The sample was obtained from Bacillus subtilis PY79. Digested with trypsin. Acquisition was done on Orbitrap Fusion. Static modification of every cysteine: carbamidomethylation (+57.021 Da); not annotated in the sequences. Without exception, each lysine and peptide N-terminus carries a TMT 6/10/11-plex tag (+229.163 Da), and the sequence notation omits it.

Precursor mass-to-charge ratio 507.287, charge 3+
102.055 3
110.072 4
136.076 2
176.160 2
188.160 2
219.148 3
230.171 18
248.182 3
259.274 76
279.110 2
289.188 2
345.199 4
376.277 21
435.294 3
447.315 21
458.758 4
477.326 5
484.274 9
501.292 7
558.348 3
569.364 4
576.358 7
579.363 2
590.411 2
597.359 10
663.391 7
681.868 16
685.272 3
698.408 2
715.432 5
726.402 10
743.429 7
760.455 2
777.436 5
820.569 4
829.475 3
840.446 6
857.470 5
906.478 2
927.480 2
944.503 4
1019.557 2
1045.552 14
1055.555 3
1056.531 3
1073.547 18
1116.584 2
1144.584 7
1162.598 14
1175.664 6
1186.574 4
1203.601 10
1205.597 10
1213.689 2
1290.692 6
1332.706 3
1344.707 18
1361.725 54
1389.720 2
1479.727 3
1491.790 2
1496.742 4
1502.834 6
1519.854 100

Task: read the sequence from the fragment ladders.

The uncharged mass of the precursor at m/z 507.287 (3+) is 1518.839 Da.

The y series goes from the C-terminus, and its starting value is water plus a proton (19.018):
y1 376.277: +357.259 = K(+229.16)
y2 447.315: +71.038 = A
y3 576.358: +129.043 = E
y4 663.391: +87.033 = S
y5 777.436: +114.045 = N
y6 906.478: +129.042 = E
y7 1019.557: +113.079 = L/I
y8 1175.664: +156.107 = R
From the final y ion to the whole peptide (MH+): 344.18 = D with the terminal +229.16

b series, N-terminal residue first, counted from a proton (1.007):
b1 345.199: +344.192 = D with the terminal +229.16
b ion 743.429: +398.230 = a stretch of undetermined residues
b ion 857.470: +114.041 = N
b ion 944.503: +87.033 = S
b ion 1073.547: +129.044 = E
b ion 1144.584: +71.037 = A
Gap from the last b ion to MH+ - H2O: 357.25 = K(+229.16)

Peptide matched to the spectrum: DRLENSEAK, computed mass 1518.841 Da. Note that the steps do not separate L from I.

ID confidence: high, 99%
What each peak is:
immonium E	102.06
whole tag	230.17
b(1)+	345.20
y(1)+	376.28
y(2)+	447.32
b(2)-NH3+	484.27
y(3)-H2O+	558.35
y(3)+	576.36
b(3)-NH3+	597.36
y(4)+	663.39
a(4)+	715.43
b(4)-NH3+	726.40
b(4)+	743.43
y(5)+	777.44
a(5)+	829.48
b(5)-NH3+	840.45
b(5)+	857.47
y(6)+	906.48
b(6)-NH3+	927.48
b(6)+	944.50
y(7)+	1019.56
a(7)+	1045.55
b(7)-NH3+	1056.53
b(7)+	1073.55
a(8)+	1116.58
b(8)+	1144.58
y(8)+	1175.66
precursor+	1519.85